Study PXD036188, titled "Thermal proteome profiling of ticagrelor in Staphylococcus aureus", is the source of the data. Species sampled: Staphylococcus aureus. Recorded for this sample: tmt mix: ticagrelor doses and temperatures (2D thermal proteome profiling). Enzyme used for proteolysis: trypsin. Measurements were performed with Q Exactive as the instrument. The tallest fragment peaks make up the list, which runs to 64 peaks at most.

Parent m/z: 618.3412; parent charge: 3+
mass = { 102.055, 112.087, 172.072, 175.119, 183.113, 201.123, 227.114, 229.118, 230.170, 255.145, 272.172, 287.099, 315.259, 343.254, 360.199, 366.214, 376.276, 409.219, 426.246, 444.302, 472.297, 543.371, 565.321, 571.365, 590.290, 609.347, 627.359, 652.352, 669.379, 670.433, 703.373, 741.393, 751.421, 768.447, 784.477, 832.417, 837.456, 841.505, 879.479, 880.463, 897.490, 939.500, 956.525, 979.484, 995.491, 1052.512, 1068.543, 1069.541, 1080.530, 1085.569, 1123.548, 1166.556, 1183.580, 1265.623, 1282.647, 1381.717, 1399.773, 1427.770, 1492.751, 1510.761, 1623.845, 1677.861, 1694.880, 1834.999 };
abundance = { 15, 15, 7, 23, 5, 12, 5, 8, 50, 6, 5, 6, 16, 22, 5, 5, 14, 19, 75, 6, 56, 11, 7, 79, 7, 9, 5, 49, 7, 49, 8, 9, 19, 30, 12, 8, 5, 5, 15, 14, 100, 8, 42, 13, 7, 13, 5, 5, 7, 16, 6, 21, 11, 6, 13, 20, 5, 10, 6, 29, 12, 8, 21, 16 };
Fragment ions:
ion	m/z
y1	175.119
y2	272.172
y4	426.246
y6	669.379
y7	768.447
y8	897.490
y10	1069.541
y11	1183.580
y12	1282.647
y13	1381.717
y14	1510.761
b1	343.254
b2	472.297
b3	571.365
b4	670.433
b5	784.477
b6	841.505
b7	956.525
b8	1085.569
b11	1427.770
y2-NH3	255.145
y4-NH3	409.219
y5-NH3	565.321
y6-NH3	652.352
y7-NH3	751.421
y8-H2O	879.479
y8-NH3	880.463
y9-NH3	995.491
y10-NH3	1052.512
y11-NH3	1166.556
y12-NH3	1265.623
y14-H2O	1492.751
b7-NH3	939.500
b8-NH3	1068.543
a1	315.259
a2	444.302
a3	543.371
a11	1399.773
NG internal	172.072
EV-CO internal	201.123
EV internal	229.118
NGD internal	287.099
Imm-E	102.055
Imm-R-NH3	112.087
whole tag	230.170
First choice: (+229.16)-IEVVNGDEVSRPGPR
Certainty: confident
Calculated mass: 1852.0006 Da; Explained intensity: 85%; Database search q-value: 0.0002; Precursor neutral mass: 1852.002 Da